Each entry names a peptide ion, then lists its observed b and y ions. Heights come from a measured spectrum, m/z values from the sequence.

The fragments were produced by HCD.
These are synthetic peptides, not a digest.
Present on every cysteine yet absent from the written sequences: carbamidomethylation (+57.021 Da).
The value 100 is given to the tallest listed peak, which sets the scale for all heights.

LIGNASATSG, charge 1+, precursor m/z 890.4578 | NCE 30
728.394 <18> = b8
664.290 <30> = y8
627.346 <27> = b7
556.309 <24> = b6
469.277 <100> = b5
422.188 <14> = y5
398.240 <24> = b4
335.156 <13> = y4
284.197 <14> = b3
264.119 <21> = y3
227.175 <55> = b2

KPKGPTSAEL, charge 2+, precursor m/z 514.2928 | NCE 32
899.483 <42> = y9
896.484 <97> = b9
802.430 <13> = y8
767.441 <100> = b8
696.404 <25> = b7
674.336 <8> = y7
617.314 <4> = y6
609.372 <20> = b6
508.324 <3> = b5
450.245 <2> = y9^2+
448.745 <63> = b9^2+
419.214 <2> = y4
411.271 <5> = b4
384.224 <23> = b8^2+
354.250 <12> = b3
348.706 <4> = b7^2+
332.182 <2> = y3
261.145 <15> = y2
226.155 <34> = b2
132.102 <61> = y1

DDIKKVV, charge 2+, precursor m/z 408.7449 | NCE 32
701.456 <3> = y6
699.404 <43> = b6
600.335 <38> = b5
586.429 <22> = y5
473.345 <100> = y4
472.240 <6> = b4
351.231 <38> = y6^2+
350.205 <18> = b6^2+
345.250 <49> = y3
344.145 <14> = b3
293.718 <91> = y5^2+
231.061 <52> = b2
217.155 <18> = y2
118.086 <84> = y1

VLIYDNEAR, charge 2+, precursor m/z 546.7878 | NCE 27
993.500 <9> = y8
880.416 <100> = y7
767.332 <100> = y6
604.269 <31> = y5
497.254 <4> = y8^2+
489.242 <10> = y4
440.712 <16> = y7^2+
384.170 <2> = y6^2+
326.244 <10> = b3
246.156 <4> = y2
213.160 <70> = b2
175.119 <2> = y1

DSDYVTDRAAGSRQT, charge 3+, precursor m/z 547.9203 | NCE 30
763.863 <4> = y14^2+
720.347 <77> = y13^2+
690.353 <4> = y7
662.834 <74> = y12^2+
619.316 <4> = y6
581.302 <100> = y11^2+
580.225 <1> = b5
548.279 <24> = y5
531.768 <90> = y10^2+
491.257 <1> = y4
481.244 <10> = y9^2+
481.157 <6> = b4
423.731 <13> = y8^2+
318.093 <23> = b3
203.066 <15> = b2
120.066 <1> = y1

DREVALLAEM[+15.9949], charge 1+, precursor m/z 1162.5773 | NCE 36
1047.550 <52> = y9
997.531 <100> = b9
868.489 <30> = b8
797.452 <30> = b7
684.367 <30> = b6
571.283 <25> = b5
500.246 <20> = b4
479.217 <7> = y4
401.178 <30> = b3
366.133 <7> = y3
295.096 <7> = y2
272.135 <26> = b2
166.053 <10> = y1

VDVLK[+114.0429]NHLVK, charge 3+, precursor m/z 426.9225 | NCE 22
1033.579 <3> = b8
965.589 <2> = y7
852.505 <5> = y6
610.367 <4> = y5
590.346 <100> = y9^2+
566.827 <1> = b9^2+
532.832 <63> = y8^2+
517.293 <1> = b8^2+
496.324 <1> = y4
483.298 <30> = y7^2+
427.255 <38> = b4
426.756 <10> = y6^2+
359.265 <2> = y3
314.171 <3> = b3
246.181 <3> = y2
215.103 <19> = b2
147.113 <5> = y1

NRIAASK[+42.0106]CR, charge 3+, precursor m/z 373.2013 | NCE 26
663.324 <33> = y5
592.287 <100> = y4
526.310 <44> = b5
505.255 <57> = y3
455.272 <72> = b4
384.235 <49> = b3
335.150 <76> = y2
296.647 <18> = y4^2+
271.151 <31> = b2
253.131 <8> = y3^2+
228.140 <4> = b4^2+
175.119 <22> = y1

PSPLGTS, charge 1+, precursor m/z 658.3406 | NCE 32
561.288 <17> = y6
553.298 <9> = b6
474.256 <100> = y5
452.250 <9> = b5
395.229 <13> = b4
377.203 <2> = y4
282.145 <6> = b3
185.092 <11> = b2

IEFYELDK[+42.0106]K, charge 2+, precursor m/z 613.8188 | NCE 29
1113.546 <25> = y8
984.504 <100> = y7
837.435 <47> = y6
682.308 <2> = b5
674.372 <42> = y5
553.266 <3> = b4
545.329 <25> = y4
492.755 <8> = y7^2+
432.245 <18> = y3
419.221 <3> = y6^2+
390.202 <14> = b3
317.218 <32> = y2
243.134 <90> = b2
147.113 <4> = y1